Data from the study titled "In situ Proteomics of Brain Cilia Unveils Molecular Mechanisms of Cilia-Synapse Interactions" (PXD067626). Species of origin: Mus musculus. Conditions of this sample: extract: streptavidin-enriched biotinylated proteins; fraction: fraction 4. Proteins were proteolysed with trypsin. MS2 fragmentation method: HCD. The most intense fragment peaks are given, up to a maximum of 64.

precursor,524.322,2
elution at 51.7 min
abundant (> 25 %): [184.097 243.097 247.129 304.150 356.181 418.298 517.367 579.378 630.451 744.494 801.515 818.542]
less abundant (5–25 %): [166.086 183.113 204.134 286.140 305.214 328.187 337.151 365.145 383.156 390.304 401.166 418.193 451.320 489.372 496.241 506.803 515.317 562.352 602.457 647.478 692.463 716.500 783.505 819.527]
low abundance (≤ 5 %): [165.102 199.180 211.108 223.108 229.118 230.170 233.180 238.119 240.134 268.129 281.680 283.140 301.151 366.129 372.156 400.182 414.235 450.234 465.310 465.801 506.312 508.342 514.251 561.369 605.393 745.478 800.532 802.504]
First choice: (tmtpro)-IVLNGID
Probability: 95%
Matched intensity: 55%
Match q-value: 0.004
Species: Mus musculus
Observed mass: 1046.629 Da
Termini: one end was not made by the enzyme
Fragment assignments: 229.118 is y2-H2O; 247.129 is y2; 286.140 is y3-H2O; 304.150 is y3; 305.214 is cleaved tag; 390.304 is a1; 400.182 is y4-H2O; 401.166 is y4-NH3; 418.193 is y4; 418.298 is b1; 489.372 is a2; 514.251 is y5-NH3; 515.317 is precursor-H2O(2+); 517.367 is b2; 602.457 is a3; 630.451 is b3; 716.500 is a4; 744.494 is b4; 783.505 is b5-H2O; 801.515 is b5